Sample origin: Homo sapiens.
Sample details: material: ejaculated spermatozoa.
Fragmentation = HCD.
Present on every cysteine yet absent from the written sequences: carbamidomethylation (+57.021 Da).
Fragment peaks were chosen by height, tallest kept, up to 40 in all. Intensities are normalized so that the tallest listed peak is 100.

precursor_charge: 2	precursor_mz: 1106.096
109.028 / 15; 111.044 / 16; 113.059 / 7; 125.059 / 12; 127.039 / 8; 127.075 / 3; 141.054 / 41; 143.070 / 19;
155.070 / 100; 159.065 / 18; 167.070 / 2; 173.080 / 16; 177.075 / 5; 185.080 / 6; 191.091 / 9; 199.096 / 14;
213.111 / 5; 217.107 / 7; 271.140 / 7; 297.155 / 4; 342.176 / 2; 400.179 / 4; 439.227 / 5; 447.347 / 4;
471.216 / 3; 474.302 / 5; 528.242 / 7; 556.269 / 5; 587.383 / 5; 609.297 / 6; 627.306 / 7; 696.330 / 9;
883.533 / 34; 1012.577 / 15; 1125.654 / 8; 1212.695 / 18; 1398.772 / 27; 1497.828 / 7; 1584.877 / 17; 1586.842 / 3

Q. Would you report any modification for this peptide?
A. No, none.

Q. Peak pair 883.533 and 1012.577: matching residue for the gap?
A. The spacing of 129.044 matches glutamate (E), whose residue mass is 129.043.

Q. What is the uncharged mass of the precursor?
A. That works out to 2210.177 Da: (m/z − 1.00728) × 2.

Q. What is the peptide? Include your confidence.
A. AAGAAEGVSVWSLEPQALSVLR, 99%

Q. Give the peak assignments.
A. {"y4": 474.302, "y5 +L": 587.383, "y8 +PQA": 883.533, "y9 +E": 1012.577, "y10 +L": 1125.654, "y11 +S": 1212.695, "y12 +W": 1398.772, "y13 +V": 1497.828, "y14 +S": 1584.877, "b4": 271.140, "b5 +A": 342.176, "b6 +E": 471.216, "b7 +G": 528.242, "b8 +V": 627.306, "b8-H2O": 609.297, "b9-H2O": 696.330, "int PQA": 297.155}

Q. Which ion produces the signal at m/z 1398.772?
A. The m/z 1398.772 peak is y12, meaning the last 12 residues (WSLEPQALSVLR), charge 1+.